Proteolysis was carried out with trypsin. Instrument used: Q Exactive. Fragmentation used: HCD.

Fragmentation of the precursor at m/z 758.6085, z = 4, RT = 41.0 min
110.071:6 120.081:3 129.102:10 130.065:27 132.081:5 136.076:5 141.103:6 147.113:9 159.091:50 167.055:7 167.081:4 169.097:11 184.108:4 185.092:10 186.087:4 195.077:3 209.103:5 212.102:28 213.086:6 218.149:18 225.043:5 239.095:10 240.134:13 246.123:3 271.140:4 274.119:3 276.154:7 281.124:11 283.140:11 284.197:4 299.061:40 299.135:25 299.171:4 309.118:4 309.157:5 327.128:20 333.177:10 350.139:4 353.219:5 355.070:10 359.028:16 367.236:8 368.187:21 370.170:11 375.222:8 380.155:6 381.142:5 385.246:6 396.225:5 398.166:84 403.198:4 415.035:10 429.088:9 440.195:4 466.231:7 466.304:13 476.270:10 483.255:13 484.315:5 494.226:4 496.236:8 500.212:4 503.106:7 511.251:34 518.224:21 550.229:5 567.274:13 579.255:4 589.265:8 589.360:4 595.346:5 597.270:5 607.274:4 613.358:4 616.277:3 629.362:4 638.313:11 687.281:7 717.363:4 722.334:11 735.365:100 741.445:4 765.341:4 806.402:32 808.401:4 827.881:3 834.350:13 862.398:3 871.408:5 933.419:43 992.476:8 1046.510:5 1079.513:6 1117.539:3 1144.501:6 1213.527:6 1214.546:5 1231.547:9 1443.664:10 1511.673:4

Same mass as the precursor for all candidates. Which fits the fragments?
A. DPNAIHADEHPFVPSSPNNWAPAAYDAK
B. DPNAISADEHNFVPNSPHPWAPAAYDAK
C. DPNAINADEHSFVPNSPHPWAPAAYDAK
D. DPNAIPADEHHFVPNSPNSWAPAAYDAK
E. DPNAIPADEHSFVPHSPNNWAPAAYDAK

D = DPNAIPADEHHFVPNSPNSWAPAAYDAK.

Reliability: 0.99
Peak labels:
147.113  y1
218.149  y2
333.177  y3
496.236  y4
567.274  y5
638.313  y6
735.365  y7
368.187  y7²⁺
806.402  y8
992.476  y9
1079.513  y10
213.086  b2
327.128  b3
398.166  b4
511.251  b5
1443.664  b13
722.334  b13²⁺
827.881  b15²⁺
871.408  b16²⁺
129.102  y1-H2O
717.363  y7-H2O
195.077  b2-H2O
309.118  b3-H2O
380.155  b4-H2O
381.142  b4-NH3
494.226  b5-NH3
862.398  b16-H2O²⁺
185.092  a2
299.135  a3
370.170  a4
483.255  a5
141.103  int PA-CO
169.097  int PA
184.108  int PN-CO
186.087  int NA
212.102  int PN
240.134  int APA
246.123  int SW-CO
274.119  int SW
283.140  int PNA
299.171  int NAI
353.219  int AIPA
396.225  int PNAI
403.198  int PAAY
518.224  int PAAYD
589.265  int PAAYDA
687.281  int PADEHH
110.071  Imm-H
120.081  Imm-F
136.076  Imm-Y
159.091  Imm-W